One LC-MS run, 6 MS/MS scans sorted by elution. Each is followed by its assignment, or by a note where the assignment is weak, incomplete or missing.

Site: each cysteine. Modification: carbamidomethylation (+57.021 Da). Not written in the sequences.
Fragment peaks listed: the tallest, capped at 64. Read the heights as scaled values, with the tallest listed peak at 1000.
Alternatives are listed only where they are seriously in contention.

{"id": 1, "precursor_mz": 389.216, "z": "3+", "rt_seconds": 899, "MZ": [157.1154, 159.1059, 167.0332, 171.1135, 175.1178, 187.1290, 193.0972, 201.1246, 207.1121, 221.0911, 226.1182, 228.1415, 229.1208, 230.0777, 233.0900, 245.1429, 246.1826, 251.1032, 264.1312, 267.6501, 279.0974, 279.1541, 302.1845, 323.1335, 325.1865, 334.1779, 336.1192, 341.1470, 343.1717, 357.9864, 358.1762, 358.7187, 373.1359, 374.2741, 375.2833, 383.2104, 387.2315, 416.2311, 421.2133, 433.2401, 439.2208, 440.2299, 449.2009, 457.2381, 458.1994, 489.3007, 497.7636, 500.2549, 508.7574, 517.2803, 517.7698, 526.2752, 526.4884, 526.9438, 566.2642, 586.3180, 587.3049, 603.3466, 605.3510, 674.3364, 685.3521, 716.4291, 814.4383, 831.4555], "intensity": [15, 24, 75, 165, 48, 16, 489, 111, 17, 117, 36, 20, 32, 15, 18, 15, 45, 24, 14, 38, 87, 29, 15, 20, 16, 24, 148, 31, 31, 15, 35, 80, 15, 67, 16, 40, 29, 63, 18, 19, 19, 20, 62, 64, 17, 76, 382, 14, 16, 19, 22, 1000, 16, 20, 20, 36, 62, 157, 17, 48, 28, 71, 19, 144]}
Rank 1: LGYDINDKVK via the M+1 peak
Estimated confidence: 99%
Modifications: none; Molecular formula: C52H85N13O17
Assigned peaks: 526.2752 -> y(9)^2, 193.0972 -> internal GY-CO, 497.7636 -> y(8)^2, 171.1135 -> b(2), 603.3466 -> y(5), 336.1192 -> internal GYD, 831.4555 -> y(7), 221.0911 -> internal GY, 279.0974 -> internal YD, 358.7187 -> y(6)^2, 489.3007 -> y(4), 716.4291 -> y(6), 374.2741 -> y(3), 457.2381 -> internal NDKV, 416.2311 -> y(7)^2, 449.2009 -> b(4), 246.1826 -> y(2), 383.2104 -> precursor-NH3^3, 586.3180 -> y(5)-NH3, 251.1032 -> internal YD-CO, 334.1779 -> b(3), 814.4383 -> y(7)-NH3, 230.0777 -> internal ND

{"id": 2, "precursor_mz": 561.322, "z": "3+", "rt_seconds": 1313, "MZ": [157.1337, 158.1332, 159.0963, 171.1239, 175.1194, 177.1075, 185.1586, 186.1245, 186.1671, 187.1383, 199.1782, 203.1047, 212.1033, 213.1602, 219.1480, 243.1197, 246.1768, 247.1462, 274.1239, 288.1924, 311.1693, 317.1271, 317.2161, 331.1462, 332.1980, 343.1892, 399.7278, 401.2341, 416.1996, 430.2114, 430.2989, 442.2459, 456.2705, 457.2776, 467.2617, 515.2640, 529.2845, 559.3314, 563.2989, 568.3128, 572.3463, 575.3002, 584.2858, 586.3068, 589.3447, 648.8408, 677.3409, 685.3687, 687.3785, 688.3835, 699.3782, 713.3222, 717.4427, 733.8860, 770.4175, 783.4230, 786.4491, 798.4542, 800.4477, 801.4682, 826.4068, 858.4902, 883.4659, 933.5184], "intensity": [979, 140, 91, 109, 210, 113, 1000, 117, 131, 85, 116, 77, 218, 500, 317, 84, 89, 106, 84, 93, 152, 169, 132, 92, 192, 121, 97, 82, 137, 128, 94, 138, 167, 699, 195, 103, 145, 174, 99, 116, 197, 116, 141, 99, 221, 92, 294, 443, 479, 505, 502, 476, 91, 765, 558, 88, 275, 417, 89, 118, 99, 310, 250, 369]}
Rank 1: ICGVVVGIIANQPNVK via the M+1 peak
Estimated confidence: 99%
Modifications: only the fixed ones; Molecular formula: C74H129N21O21S
Assigned peaks: 457.2776 -> y(4), 770.4175 -> y(7), 699.3782 -> y(6), 685.3687 -> b(7), 798.4542 -> b(8), 317.1271 -> internal CGV, 311.1693 -> internal PNV, 529.2845 -> b(5), 442.2459 -> y(8)^2, 416.1996 -> internal CGVV, 430.2114 -> b(4), 568.3128 -> y(5)-NH3, 331.1462 -> b(3), 246.1768 -> y(2), 274.1239 -> b(2)

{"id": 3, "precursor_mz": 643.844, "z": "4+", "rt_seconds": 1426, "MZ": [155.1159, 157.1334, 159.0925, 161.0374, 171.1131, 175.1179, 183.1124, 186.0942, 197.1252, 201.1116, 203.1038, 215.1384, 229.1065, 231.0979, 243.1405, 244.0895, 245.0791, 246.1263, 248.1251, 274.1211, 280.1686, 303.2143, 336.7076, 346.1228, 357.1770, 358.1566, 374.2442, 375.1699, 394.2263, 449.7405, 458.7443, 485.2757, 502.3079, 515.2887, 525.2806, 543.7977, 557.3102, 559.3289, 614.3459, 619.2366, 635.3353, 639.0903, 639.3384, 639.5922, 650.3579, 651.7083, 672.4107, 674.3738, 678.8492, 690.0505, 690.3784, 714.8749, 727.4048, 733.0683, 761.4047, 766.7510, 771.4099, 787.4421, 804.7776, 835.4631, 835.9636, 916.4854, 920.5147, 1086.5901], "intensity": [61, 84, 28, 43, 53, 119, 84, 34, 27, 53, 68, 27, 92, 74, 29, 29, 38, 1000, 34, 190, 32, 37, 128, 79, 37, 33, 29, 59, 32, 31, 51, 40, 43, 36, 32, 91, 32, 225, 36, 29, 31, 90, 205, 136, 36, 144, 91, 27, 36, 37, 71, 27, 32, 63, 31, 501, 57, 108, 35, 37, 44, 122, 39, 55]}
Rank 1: CITEDLGIKLENVGIEDLGQAKR via the M+1 peak
Estimated confidence: 99%
Modifications: only the fixed ones; Molecular formula: C109H187N31O38S
Assigned peaks: 246.1263 -> a(2), 766.7510 -> y(21)^3, 559.3289 -> y(5), 639.3384 -> precursor-NH3^4, 274.1211 -> b(2), 651.7083 -> y(18)^3, 639.5922 -> precursor-NH3^4 M+1, 336.7076 -> y(6)^2, 916.4854 -> y(8), 175.1179 -> y(1), 787.4421 -> y(7), 672.4107 -> y(6), 543.7977 -> y(10)^2, 639.0903 -> precursor-H2O^4, 346.1228 -> internal TED, 231.0979 -> internal TE, 203.1038 -> internal TE-CO, 733.0683 -> y(20)^3, 375.1699 -> b(3), 771.4099 -> y(14)^2, 1086.5901 -> y(10), 171.1131 -> internal LG, 458.7443 -> y(8)^2, 835.9636 -> y(15)^2 M+1, 502.3079 -> y(4), 485.2757 -> y(4)-NH3, 920.5147 -> y(17)^2, 690.0505 -> y(19)^3, 835.4631 -> y(15)^2, 357.1770 -> internal LEN, 303.2143 -> y(2), 515.2887 -> y(9)^2, 650.3579 -> y(12)^2, 557.3102 -> y(15)^3, 280.1686 -> y(5)^2, 394.2263 -> y(7)^2, 449.7405 -> y(8)-H2O^2, 374.2442 -> y(3), 243.1405 -> y(4)-NH3^2, 619.2366 -> b(5), 215.1384 -> internal IT, 714.8749 -> y(13)^2

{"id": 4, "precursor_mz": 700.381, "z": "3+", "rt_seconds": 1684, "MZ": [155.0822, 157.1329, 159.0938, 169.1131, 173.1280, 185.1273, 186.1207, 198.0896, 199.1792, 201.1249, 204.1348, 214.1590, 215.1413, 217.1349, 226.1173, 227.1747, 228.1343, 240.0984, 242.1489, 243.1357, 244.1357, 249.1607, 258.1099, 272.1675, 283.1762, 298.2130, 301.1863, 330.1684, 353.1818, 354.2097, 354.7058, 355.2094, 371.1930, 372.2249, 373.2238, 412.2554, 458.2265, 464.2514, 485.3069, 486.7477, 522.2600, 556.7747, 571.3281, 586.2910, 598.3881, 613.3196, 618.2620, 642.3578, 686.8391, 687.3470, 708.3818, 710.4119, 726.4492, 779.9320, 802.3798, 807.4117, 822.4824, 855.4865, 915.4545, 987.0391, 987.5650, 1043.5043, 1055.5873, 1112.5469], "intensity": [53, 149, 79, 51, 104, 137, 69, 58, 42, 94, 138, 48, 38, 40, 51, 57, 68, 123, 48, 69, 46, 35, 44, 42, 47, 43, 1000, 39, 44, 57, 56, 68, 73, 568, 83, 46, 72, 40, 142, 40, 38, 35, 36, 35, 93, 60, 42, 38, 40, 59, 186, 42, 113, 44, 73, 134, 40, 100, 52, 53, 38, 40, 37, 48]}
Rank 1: ALLNQM(+15.99)DLGASLEQLLAPGK via the M+1 peak
Estimated confidence: 99%
Modifications: oxidation on M6; Molecular formula: C91H156N24O30S
Assigned peaks: 301.1863 -> y(3), 372.2249 -> y(4), 157.1329 -> a(2), 485.3069 -> y(5), 204.1348 -> y(2), 185.1273 -> b(2), 240.0984 -> internal EQ-H2O, 726.4492 -> y(7), 173.1280 -> internal SL-CO, 855.4865 -> y(8), 201.1249 -> internal SL, 598.3881 -> y(6), 371.1930 -> internal LEQ, 802.3798 -> b(7), 458.2265 -> internal SLEQ, 243.1357 -> internal LE, 228.1343 -> internal LN, 355.2094 -> y(7)-NH3^2, 687.3470 -> b(6), 227.1747 -> internal LL, 354.2097 -> y(4)-H2O, 155.0822 -> internal PG, 915.4545 -> b(8), 226.1173 -> internal APG, 242.1489 -> internal QL, 1112.5469 -> b(11)-H2O, 283.1762 -> y(3)-H2O, 412.2554 -> b(4), 258.1099 -> internal EQ, 353.1818 -> internal LEQ-H2O, 298.2130 -> b(3), 199.1792 -> internal LL-CO, 1043.5043 -> b(10)

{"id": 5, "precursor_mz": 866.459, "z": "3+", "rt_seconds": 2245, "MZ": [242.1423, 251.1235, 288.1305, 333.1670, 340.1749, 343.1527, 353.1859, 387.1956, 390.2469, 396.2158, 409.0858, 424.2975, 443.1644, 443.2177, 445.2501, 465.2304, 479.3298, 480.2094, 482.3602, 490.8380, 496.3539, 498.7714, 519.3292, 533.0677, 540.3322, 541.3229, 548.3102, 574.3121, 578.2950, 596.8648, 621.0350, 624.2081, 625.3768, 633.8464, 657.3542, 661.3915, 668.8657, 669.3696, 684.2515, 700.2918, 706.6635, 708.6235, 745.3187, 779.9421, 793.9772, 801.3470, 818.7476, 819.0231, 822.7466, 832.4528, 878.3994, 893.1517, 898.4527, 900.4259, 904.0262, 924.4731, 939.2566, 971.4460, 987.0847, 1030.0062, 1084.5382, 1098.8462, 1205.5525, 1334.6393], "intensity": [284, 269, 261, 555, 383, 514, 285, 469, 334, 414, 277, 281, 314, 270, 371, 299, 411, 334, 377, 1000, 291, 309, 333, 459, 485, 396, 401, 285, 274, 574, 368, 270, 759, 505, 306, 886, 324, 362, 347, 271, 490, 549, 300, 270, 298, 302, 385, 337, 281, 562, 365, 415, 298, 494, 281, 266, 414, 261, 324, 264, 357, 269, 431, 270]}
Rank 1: MPAIIAGAAIAVLGAAAYAVTGYM(+15.99)GEK via the M+1 peak
Estimated confidence: 60%
Assigned peaks: 900.4259 -> y(8), 1205.5525 -> y(11), 480.2094 -> y(4), 801.3470 -> y(7), 700.2918 -> y(6), 971.4460 -> y(9)

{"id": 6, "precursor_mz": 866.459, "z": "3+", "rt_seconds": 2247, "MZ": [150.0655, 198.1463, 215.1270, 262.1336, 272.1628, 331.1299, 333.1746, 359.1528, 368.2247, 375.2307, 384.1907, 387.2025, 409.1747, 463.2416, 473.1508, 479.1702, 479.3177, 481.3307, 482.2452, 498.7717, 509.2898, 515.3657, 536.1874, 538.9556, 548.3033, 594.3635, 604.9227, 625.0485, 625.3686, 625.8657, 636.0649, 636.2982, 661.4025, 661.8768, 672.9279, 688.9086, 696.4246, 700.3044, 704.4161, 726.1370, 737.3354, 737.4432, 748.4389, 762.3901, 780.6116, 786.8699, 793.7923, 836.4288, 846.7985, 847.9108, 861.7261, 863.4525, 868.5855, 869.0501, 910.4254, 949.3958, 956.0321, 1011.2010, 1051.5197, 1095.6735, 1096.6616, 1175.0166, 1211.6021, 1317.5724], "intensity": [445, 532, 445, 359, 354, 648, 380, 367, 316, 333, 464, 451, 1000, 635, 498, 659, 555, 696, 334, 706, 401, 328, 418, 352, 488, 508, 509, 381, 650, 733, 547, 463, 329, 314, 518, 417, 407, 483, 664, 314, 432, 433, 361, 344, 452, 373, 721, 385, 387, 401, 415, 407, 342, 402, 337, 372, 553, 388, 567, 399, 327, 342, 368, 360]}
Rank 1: no peptide assigned

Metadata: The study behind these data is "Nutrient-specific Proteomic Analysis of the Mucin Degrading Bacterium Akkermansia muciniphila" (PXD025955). Source organism: Akkermansia muciniphila ATCC BAA-835. The study builds a proteomic database of the mucin-degrading gut bacterium Akkermansia muciniphila ATCC BAA-835 grown in different nutrient conditions, from defined to complex media. Whole-cell proteomes were compared across growth media to describe energy metabolism, fermentation and mucin-degrading enzymes. Whole-cell proteins separated by SDS-PAGE, in-gel reduced, alkylated and trypsin digested; nano-LC-MS/MS on nanoACQUITY UPLC with LTQ Orbitrap XL or Eksigent nanoLC-2D with LTQ XL. Conditions of this sample: strain: ATCC BAA-835; material: whole cells. The sample was digested using trypsin.